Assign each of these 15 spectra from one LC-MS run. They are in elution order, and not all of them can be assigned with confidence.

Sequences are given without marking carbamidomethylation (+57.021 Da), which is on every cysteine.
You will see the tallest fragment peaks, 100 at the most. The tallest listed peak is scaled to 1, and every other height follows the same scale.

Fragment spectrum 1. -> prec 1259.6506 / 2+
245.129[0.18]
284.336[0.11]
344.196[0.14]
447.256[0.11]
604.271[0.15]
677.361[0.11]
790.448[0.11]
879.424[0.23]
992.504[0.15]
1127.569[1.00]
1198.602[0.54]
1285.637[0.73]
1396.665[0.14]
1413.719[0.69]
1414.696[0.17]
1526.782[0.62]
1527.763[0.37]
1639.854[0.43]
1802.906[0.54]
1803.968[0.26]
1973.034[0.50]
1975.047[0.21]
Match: SDPFVGLYLLQSAPSEYVYTLR
Match probability: 0.85
Precursor error: +3.0 ppm; Intensity explained: 78%; Backbone bonds with an ion: 7 of 21
Annotated peaks:
245.129  int(PF)
344.196  int(PFV)
447.256  int(GLYL)
677.361  int(PFVGLY)
879.424  b8
992.504  b9
1127.569  y9
1198.602  y10
1285.637  y11
1396.665  y12-NH3
1526.782  y13
1527.763  y13 isotope
1639.854  y14
1802.906  y15
1973.034  y17

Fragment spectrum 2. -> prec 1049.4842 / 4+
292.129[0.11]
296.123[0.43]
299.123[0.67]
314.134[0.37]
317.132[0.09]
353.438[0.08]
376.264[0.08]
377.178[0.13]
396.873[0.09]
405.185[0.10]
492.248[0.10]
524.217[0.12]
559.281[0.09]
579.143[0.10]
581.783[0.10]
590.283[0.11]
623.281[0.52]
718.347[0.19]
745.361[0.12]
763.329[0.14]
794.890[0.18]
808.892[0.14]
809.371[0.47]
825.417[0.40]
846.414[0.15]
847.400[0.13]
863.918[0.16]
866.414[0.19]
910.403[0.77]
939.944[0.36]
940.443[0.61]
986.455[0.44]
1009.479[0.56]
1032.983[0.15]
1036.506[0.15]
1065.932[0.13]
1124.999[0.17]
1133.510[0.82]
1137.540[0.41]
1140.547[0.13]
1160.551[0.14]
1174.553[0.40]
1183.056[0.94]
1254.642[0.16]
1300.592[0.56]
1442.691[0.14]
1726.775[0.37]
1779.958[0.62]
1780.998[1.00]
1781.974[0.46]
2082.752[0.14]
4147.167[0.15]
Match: RDPQTNLPNHDM[Oxidation]VWDFWSNVPESLYQVTWVM[Oxidation]SDR
Match probability: 0.90
Precursor error: +1.8 ppm; Intensity explained: 41%; Backbone bonds with an ion: 12 of 33; From protein: Catalase (katA, P77872)
Annotated peaks:
296.123  int(PES-H2O)
314.134  int(PES)
377.178  y3
405.185  y6 2+
492.248  int(SLYQ)
524.217  y4
559.281  y5-CH4SO
590.283  int(PESLY)
623.281  y5
718.347  b12 2+
745.361  y6-CH4SO
809.371  y6
825.417  b7
846.414  y7-CH4SO
863.918  y14 2+
910.403  y7
1009.479  y8
1036.506  b9
1137.540  y9
1300.592  y10
1726.775  y14

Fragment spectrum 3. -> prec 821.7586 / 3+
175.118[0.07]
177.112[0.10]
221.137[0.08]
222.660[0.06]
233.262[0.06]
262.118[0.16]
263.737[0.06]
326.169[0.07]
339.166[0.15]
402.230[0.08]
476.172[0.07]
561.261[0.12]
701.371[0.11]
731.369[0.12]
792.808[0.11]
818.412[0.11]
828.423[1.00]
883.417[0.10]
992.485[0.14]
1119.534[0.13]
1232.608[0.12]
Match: FNLPILM[Oxidation]LVDTAGAYPGIGAEER
Match probability: 0.90
Precursor error: +1.0 ppm; Intensity explained: 57%; Backbone bonds with an ion: 7 of 22; From protein: Acetyl-coenzyme A carboxylase carboxyl transferase subunit alpha (accA, O25283)
Annotated peaks:
175.118  y1
262.118  b2
561.261  y5
731.369  y7
828.423  y8
883.417  y17 2+
1119.534  y11

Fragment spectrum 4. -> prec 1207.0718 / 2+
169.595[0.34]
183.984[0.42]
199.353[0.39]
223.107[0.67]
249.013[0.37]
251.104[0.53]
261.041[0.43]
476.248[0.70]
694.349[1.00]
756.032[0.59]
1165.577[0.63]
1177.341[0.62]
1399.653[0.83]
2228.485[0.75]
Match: SYISTYGLEFSGLWDAFNSQK
Match probability: 0.90
Precursor error: +0.7 ppm; Intensity explained: 53%; Backbone bonds with an ion: 5 of 20
Annotated peaks:
223.107  a2
251.104  b2
476.248  y4
694.349  y6
1165.577  y10
1399.653  y12

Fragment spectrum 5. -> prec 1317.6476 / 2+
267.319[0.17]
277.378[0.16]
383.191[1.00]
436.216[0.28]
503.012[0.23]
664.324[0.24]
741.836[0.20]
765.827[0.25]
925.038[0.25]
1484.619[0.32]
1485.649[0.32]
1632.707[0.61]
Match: [Gln->pyro-Glu]-QGLPGLDLIIFPEYSTHGIM[Oxidation]YDR
Match probability: 0.60
Annotated peaks:
383.191  int(PGLD)
436.216  b5
664.324  b7
1484.619  y12

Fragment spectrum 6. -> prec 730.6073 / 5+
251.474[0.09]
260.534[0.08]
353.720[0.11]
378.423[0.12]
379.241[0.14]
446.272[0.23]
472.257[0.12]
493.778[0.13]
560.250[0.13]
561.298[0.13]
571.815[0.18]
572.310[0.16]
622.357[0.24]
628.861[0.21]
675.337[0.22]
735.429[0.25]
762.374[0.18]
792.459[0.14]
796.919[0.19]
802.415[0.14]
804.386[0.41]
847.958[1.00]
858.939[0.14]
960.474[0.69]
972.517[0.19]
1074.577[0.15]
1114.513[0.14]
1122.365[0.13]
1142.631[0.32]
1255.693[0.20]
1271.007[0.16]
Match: SIQSLKPSMVALITGLSEVPPAGSVLIGVENDSIAR
Match probability: 0.90
Precursor error: +5.3 ppm; Intensity explained: 59%; Backbone bonds with an ion: 10 of 35; From protein: Translation initiation factor IF-2 (infB, A0A7K1NYU3)
Annotated peaks:
446.272  y4
561.298  y5
571.815  b11 2+
572.310  b11 2+ isotope
675.337  y6
735.429  b14 2+
804.386  y7
847.958  y17 2+
960.474  y9
972.517  b9
1142.631  b11
1255.693  b12

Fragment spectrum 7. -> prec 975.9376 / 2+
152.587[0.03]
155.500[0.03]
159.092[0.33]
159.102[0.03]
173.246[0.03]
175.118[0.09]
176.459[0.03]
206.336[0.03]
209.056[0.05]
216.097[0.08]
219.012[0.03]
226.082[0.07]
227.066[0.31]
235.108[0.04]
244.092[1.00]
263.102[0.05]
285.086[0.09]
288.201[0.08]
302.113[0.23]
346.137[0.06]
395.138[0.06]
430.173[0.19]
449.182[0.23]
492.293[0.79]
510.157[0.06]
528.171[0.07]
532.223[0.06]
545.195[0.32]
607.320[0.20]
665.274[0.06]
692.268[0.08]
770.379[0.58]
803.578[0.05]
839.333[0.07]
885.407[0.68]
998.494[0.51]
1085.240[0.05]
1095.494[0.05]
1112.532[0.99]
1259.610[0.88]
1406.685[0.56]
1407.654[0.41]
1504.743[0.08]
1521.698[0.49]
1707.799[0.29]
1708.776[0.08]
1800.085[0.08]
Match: DQWDFFNLDYDGFIR
Match probability: 0.99
Precursor error: +1.1 ppm; Intensity explained: 88%; Backbone bonds with an ion: 12 of 14; From protein: Methionine--tRNA ligase (metG, P56127)
Annotated peaks:
159.092  W immonium
175.118  y1
216.097  a2
226.082  b2-H2O
227.066  b2-NH3
235.108  int(DF-CO)
244.092  b2
263.102  int(DF)
288.201  y2
302.113  int(WD)
430.173  b3
449.182  int(WDF)
492.293  y4
528.171  b4-NH3
545.195  b4
607.320  y5
692.268  b5
770.379  y6
839.333  b6
885.407  y7
998.494  y8
1095.494  y9-NH3
1112.532  y9
1259.610  y10
1406.685  y11
1521.698  y12
1707.799  y13
1708.776  y13 isotope

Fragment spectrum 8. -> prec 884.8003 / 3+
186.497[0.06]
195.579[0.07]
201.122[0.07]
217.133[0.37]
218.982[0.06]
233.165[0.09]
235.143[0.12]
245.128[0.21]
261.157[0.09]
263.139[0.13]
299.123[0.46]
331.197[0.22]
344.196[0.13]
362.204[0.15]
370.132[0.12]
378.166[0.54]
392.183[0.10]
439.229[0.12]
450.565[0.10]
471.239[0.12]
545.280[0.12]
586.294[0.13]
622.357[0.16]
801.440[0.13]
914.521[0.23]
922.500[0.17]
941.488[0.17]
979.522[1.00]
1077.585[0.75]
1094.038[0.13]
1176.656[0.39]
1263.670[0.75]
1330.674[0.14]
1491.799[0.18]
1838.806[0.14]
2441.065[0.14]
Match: LFPNNINQFIEPFVGGGSVFLNTK
Match probability: 0.90
Precursor error: +1.6 ppm; Intensity explained: 29%; Backbone bonds with an ion: 8 of 23
Annotated peaks:
233.165  a2
261.157  b2
344.196  y3-H2O
362.204  y3
439.229  int(PNNI)
586.294  b5
622.357  y5
922.500  y9
941.488  b8
979.522  y10
1330.674  b11

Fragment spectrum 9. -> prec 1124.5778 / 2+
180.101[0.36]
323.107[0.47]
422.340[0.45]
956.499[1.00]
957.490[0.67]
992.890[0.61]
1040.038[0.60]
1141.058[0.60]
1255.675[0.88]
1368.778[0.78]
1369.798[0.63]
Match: DAVNYGM[Oxidation]ILSVISCIQHLAK
Match probability: 0.60
Annotated peaks:
956.499  y8
957.490  y8 isotope
1255.675  y11
1368.778  y12
1369.798  y12 isotope

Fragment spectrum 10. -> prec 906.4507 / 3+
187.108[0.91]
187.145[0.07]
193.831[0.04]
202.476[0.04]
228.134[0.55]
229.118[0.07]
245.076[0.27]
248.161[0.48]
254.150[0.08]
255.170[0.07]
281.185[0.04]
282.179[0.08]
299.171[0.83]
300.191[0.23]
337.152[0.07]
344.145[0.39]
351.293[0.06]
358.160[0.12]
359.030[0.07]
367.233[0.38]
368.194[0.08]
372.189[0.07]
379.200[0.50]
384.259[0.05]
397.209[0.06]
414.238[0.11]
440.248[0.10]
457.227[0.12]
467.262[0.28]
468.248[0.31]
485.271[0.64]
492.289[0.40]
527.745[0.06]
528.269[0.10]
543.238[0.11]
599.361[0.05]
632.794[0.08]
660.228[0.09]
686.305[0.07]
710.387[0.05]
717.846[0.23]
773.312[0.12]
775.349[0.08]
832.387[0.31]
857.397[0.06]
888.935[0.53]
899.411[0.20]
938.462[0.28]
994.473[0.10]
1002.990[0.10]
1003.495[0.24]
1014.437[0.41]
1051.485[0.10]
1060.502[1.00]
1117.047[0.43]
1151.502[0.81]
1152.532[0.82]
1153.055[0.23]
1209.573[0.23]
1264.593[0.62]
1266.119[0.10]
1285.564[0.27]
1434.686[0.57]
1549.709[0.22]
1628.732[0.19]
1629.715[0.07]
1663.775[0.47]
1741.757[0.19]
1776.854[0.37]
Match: SVLNAIDEVINDGIIHDEYDIMTK
Match probability: 0.99
Precursor error: +1.4 ppm; Intensity explained: 84%; Backbone bonds with an ion: 18 of 23
Annotated peaks:
187.108  b2
228.134  int(LN)
229.118  int(ID)
245.076  int(DE)
248.161  y2
282.179  b3-H2O
299.171  int(LNA)
300.191  b3
344.145  int(DEV)
358.160  int(IDE)
379.200  y3
397.209  b4-NH3
414.238  b4
457.227  int(IDEV)
467.262  b5-H2O
468.248  b5-NH3
485.271  b5
492.289  y4
632.794  y10 2+
717.846  y12 2+
775.349  y13 2+
832.387  y14 2+
888.935  y15 2+
899.411  y7
938.462  y16 2+
994.473  y17-NH3 2+
1002.990  y17 2+
1003.495  y17 2+ isotope
1014.437  y8
1051.485  y18-H2O 2+
1060.502  y18 2+
1117.047  y19 2+
1151.502  y9
1152.532  y20 2+
1209.573  y21 2+
1264.593  y10
1266.119  y22 2+
1434.686  y12
1549.709  y13
1663.775  y14
1776.854  y15

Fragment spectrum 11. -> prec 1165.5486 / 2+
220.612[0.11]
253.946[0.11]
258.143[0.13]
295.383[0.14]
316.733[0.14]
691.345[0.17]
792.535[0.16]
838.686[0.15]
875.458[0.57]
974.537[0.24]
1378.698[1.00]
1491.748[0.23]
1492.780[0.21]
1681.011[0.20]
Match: SGESEDSFIADFAVALNMGEIK
Match probability: 0.60
Annotated peaks:
691.345  y6
875.458  y8
974.537  y9
1378.698  y13
1491.748  y14

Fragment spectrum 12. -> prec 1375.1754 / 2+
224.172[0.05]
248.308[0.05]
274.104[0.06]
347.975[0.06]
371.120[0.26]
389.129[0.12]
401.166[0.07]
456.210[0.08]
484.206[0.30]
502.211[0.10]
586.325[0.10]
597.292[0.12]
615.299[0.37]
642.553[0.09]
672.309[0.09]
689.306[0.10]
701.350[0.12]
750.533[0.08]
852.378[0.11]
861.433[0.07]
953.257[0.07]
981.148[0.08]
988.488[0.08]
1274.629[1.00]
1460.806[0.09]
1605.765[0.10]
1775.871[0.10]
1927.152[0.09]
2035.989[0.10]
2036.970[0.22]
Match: DGDTILVGGFGLCGIPEYAIDYIYK
Match probability: 0.90
Precursor error: +0.2 ppm; Intensity explained: 69%; Backbone bonds with an ion: 7 of 24; From protein: Succinyl-CoA:3-ketoacid coenzyme A transferase subunit A (scoA, P56006)
Annotated peaks:
274.104  int(GDT)
371.120  b4-H2O
389.129  b4
484.206  b5-H2O
502.211  b5
586.325  y4
597.292  b6-H2O
615.299  b6
689.306  int(PEYAID)
701.350  y5
1274.629  y10
2035.989  y18
2036.970  y18 isotope

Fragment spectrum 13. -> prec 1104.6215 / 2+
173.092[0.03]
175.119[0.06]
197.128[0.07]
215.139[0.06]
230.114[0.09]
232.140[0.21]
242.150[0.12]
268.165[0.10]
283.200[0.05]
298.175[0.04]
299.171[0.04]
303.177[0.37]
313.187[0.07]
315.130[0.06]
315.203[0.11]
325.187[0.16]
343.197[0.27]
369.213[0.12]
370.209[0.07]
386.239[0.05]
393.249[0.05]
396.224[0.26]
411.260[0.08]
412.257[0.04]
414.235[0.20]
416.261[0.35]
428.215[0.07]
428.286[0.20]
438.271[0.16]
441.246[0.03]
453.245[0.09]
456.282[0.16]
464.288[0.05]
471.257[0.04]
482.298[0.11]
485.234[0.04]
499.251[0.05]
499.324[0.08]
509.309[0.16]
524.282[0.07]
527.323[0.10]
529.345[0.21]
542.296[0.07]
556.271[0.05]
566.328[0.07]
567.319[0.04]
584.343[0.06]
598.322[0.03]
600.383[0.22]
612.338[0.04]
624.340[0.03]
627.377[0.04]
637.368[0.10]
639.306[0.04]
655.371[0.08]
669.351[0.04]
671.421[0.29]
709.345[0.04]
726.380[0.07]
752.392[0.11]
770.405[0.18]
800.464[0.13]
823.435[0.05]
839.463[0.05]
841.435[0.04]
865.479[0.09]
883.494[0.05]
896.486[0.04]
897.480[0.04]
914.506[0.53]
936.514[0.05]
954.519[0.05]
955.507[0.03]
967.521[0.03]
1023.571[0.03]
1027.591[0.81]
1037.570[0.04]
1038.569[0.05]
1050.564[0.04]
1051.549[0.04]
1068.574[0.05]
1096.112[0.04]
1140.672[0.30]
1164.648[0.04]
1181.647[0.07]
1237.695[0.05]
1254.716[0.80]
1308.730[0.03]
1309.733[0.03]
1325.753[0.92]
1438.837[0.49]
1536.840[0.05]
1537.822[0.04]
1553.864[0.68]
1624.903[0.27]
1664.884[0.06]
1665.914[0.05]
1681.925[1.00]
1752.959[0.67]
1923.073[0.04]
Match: LTAGLAGADLANIINEAALLAGR
Match probability: 0.99
Precursor error: +0.5 ppm; Intensity explained: 84%; Backbone bonds with an ion: 21 of 22; From protein: ATP-dependent zinc metalloprotease FtsH (ftsH, P71408)
Annotated peaks:
173.092  int(TA)
175.119  y1
197.128  b2-H2O
215.139  b2
230.114  int(TAG)
232.140  y2
242.150  int(AGL)
268.165  b3-H2O
299.171  int(LAN)
303.177  y3
313.187  int(AGLA)
315.130  int(NEA)
315.203  a4
325.187  b4-H2O
343.197  b4
412.257  int(LANI)
416.261  y4
428.215  int(INEA)
428.286  a5
438.271  b5-H2O
456.282  b5
499.324  a6
509.309  b6-H2O
527.323  b6
529.345  y5
566.328  b7-H2O
584.343  b7
600.383  y6
627.377  a8
637.368  b8-H2O
655.371  b8
671.421  y7
752.392  b9-H2O
770.405  b9
800.464  y8
865.479  b10-H2O
883.494  b10
897.480  y9-NH3
914.506  y9
936.514  b11-H2O
954.519  b11
955.507  b11 isotope
1027.591  y10
1050.564  b12-H2O
1051.549  b12-NH3
1068.574  b12
1096.112  prec-NH3 2+
1140.672  y11
1181.647  b13
1237.695  y12-NH3
1254.716  y12
1308.730  y13-NH3
1309.733  y13-NH3 isotope
1325.753  y13
1438.837  y14
1536.840  y15-NH3
1537.822  b16
1553.864  y15
1624.903  y16
1664.884  y17-NH3
1665.914  y17-NH3 isotope
1681.925  y17
1752.959  y18
1923.073  y20

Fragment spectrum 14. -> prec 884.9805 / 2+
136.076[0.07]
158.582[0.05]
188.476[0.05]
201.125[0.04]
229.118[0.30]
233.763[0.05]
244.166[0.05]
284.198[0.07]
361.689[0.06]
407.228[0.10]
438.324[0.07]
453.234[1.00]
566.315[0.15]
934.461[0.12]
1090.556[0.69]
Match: [Gln->pyro-Glu]-QILDLIGVDFNLNSPK
Match probability: 0.90
Precursor error: +3.2 ppm; Intensity explained: 84%; Backbone bonds with an ion: 5 of 15; From protein: DNA polymerase I (polA, Q9ZJE9)
Annotated peaks:
201.125  int(LD-CO)
229.118  int(LD)
244.166  y2
284.198  int(LIG)
453.234  b4
566.315  b5
934.461  y8
1090.556  y10

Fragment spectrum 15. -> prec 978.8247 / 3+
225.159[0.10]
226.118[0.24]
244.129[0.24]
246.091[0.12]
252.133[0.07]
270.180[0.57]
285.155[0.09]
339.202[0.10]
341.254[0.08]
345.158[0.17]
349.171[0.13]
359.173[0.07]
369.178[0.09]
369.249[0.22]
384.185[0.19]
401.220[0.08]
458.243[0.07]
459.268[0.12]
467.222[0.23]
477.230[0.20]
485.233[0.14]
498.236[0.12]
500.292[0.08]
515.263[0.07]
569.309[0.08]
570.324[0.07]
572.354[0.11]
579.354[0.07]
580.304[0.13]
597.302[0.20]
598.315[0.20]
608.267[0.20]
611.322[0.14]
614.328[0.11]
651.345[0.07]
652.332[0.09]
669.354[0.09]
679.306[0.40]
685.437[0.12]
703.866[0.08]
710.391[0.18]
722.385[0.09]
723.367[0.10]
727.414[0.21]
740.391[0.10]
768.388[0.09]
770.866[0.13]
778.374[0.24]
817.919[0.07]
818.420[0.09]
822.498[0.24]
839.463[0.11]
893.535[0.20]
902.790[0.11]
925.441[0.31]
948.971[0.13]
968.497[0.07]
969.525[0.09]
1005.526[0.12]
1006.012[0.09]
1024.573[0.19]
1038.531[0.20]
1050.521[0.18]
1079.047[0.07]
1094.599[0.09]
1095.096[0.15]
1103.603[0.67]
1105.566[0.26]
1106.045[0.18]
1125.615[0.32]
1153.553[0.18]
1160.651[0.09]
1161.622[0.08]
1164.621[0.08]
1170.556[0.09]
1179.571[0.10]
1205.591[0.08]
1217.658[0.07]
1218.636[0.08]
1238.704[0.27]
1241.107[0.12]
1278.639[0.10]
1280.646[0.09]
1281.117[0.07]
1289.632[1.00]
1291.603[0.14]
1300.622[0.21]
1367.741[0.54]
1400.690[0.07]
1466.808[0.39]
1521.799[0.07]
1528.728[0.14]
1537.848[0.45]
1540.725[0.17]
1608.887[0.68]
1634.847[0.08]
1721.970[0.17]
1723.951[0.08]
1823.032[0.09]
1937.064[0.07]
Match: IDKPAAEPDRVVDEVFDLFVAMGASDK
Match probability: 0.99
Precursor error: +1.4 ppm; Intensity explained: 32%; Backbone bonds with an ion: 16 of 26; From protein: Large ribosomal subunit assembly factor BipA (bipA, O25225)
Annotated peaks:
244.129  y2-H2O
339.202  b3-H2O
349.171  y3
359.173  int(VAMG)
369.178  int(PAAE)
477.230  y5
498.236  int(EPDR)
608.267  y6
679.306  y7
703.866  b13 2+
768.388  b14 2+
778.374  y8
817.919  b15 2+
818.420  b15 2+ isotope
902.790  y25 3+
925.441  y9
948.971  b17 2+
1005.526  b18 2+
1006.012  b18 2+ isotope
1038.531  y10
1079.047  b19 2+
1105.566  y20 2+
1153.553  y11
1205.591  y22 2+
1241.107  y23 2+
1280.646  y24-H2O 2+
1281.117  y24-NH3 2+
1289.632  y24 2+
1300.622  y12
1528.728  y14
1634.847  b15

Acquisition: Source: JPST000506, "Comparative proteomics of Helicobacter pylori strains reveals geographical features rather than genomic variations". Recorded for this sample: organism: Helicobacter pylori. The peptides result from digestion with trypsin.